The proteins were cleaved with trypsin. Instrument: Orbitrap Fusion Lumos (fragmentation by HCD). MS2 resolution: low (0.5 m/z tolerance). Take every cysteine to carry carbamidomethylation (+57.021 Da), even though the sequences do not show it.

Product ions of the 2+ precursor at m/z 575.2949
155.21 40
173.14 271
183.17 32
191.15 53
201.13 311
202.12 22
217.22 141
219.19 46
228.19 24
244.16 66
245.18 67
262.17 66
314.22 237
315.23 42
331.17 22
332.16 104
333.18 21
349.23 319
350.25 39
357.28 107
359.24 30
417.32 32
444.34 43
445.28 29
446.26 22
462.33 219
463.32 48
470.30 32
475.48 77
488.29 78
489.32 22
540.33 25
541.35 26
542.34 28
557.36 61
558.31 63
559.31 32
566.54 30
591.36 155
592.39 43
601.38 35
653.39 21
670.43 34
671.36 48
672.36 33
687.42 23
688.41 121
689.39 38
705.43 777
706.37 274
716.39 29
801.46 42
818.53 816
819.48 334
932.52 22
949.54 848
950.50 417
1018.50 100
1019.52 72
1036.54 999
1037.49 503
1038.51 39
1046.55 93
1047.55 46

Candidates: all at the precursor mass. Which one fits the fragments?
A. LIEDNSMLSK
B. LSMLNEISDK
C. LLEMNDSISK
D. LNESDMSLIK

B, i.e. LSMLNEISDK.

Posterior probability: 99%
Annotation: 173.14 is a2, 183.17 is b2-H2O, 201.13 is b2, 244.16 is y2-H2O, 245.18 is y2-NH3, 262.17 is y2, 314.22 is b3-H2O, 331.17 is y3-H2O, 332.16 is b3 or y3-NH3, 349.23 is y3, 350.25 is y3 13C, 417.32 is a4, 444.34 is y4-H2O, 462.33 is y4, 463.32 is y4 13C, 541.35 is b5-H2O, 542.34 is b5-NH3, 559.31 is b5, 591.36 is y5, 592.39 is y5 13C, 670.43 is b6-H2O, 671.36 is b6-NH3, 687.42 is y6-H2O, 688.41 is b6, 689.39 is b6 13C, 705.43 is y6, 706.37 is y6 13C, 818.53 is y7, 819.48 is y7 13C, 932.52 is y8-NH3, 949.54 is y8, 950.50 is y8 13C, 1018.50 is y9-H2O, 1036.54 is y9, 1037.49 is y9 13C